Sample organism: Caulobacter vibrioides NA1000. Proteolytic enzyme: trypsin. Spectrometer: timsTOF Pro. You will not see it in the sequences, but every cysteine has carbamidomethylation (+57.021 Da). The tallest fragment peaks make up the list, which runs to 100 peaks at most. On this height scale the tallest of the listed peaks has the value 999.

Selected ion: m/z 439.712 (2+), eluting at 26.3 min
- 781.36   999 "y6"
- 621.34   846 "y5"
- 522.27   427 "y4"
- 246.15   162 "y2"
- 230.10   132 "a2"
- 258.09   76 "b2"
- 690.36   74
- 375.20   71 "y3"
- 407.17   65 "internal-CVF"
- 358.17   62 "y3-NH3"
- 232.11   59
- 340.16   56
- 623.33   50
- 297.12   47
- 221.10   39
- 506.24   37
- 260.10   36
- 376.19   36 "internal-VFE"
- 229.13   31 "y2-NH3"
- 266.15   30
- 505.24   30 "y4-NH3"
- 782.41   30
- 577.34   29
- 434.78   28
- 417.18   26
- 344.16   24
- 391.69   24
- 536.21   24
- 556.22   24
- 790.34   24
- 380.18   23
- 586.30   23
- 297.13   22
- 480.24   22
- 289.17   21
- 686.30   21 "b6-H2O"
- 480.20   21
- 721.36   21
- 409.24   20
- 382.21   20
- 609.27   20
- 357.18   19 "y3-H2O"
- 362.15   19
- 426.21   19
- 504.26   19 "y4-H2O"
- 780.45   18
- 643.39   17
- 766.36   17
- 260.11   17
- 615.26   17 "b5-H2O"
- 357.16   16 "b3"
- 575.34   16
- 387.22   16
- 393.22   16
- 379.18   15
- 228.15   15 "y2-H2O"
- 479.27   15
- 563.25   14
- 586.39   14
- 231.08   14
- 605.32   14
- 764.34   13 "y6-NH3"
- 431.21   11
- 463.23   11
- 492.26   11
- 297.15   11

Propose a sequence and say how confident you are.
1. PCVFEAR 0.99

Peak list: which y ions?
y2, y3, y4, y5 and y6.

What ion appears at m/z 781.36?
What appears at m/z 781.36 is y6, namely the last 6 residues (CVFEAR), charge 1+.

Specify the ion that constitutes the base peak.
m/z 781.36 corresponds to y6, i.e. the last 6 residues (CVFEAR), charge 1+.

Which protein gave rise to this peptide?
Sensor protein DivL (divL, Q9RQQ9), residues 120 to 126.